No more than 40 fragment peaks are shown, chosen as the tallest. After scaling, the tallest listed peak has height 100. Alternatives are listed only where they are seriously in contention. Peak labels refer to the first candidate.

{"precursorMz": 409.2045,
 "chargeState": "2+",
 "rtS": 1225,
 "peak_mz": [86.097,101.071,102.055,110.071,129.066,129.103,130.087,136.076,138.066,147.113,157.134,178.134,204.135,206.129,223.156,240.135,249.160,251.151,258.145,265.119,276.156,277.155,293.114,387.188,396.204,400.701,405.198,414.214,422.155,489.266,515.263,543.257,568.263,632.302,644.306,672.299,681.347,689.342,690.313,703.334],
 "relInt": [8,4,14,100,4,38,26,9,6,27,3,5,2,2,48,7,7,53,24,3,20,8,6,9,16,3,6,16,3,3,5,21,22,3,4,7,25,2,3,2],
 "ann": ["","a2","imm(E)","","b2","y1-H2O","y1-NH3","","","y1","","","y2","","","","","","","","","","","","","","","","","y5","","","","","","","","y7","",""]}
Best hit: GAAEAVDGK
Certainty: 90%
Elemental formula: C33H56N10O14
Monoisotopic mass: 816.3977 Da
Explained intensity: 21%
Bond coverage: 4 of 8
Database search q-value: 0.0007
Species: Bombyx mori
Order taken from the database: G1-A2, A3-E4, A5-D7

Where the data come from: Species of origin: Bombyx mori. The sample: material: whole animal; time: pupa, day 3 post-pupation; stage: pupa. Digestion protease: trypsin. Note that the data were acquired on Orbitrap Exploris 480 with HCD fragmentation.